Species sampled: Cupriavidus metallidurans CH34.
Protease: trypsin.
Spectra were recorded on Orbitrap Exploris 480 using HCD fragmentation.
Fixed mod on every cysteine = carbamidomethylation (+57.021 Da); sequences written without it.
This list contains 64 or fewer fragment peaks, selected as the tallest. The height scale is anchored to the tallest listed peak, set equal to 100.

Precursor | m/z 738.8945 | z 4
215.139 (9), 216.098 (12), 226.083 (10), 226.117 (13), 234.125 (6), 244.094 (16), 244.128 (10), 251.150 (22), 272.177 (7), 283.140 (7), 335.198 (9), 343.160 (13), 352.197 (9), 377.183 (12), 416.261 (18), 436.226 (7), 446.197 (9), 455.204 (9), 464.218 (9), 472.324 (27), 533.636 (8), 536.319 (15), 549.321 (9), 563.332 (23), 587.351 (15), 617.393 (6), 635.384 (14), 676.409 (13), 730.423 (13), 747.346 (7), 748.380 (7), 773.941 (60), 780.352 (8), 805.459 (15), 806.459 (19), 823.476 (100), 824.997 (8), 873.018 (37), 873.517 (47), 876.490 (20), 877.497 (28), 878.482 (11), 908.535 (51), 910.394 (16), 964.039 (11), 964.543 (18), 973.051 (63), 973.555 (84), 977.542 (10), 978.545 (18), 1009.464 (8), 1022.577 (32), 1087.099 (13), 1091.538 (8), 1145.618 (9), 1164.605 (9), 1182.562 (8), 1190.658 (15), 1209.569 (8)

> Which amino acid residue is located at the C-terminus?
Arginine [R].

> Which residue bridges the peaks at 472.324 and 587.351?
Gap 115.027: aspartate (D), residue mass 115.027.

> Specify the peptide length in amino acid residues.
26 residues in total.

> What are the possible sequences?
{"DKGYTTNEVEAVVSLRPQQLHDILAR": "99%"}

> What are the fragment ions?
m/z 216.098: internal-TN
m/z 226.083: internal-NE-H2O
m/z 226.117: b2-H2O
m/z 244.094: internal-NE
m/z 244.128: b2
m/z 283.140: b3-H2O
m/z 343.160: internal-NEV
m/z 446.197: b4-H2O
m/z 455.204: b8(2+)
m/z 464.218: b4
m/z 472.324: y4
m/z 549.321: y14(3+)
m/z 587.351: y5
m/z 730.423: y12(2+)
m/z 747.346: b14(2+)
m/z 773.941: y13(2+)
m/z 780.352: b7
m/z 823.476: y14(2+)
m/z 873.018: y15(2+)
m/z 873.517: y15(2+) iso1
m/z 908.535: y16(2+)
m/z 964.039: y17-H2O(2+)
m/z 964.543: y17-NH3(2+)
m/z 973.051: y17(2+)
m/z 973.555: y17(2+) iso1
m/z 1022.577: y18(2+)
m/z 1087.099: y19(2+)
m/z 1190.658: y10
Looks chimeric with: LHTIAVQDATGQTAELFGALR (3+), giving b2 251.150, b3 352.197, y4 416.261, b5 536.319, y5 563.332, b6 635.384, y6 676.409, y7 805.459, y8 876.490, y9 977.542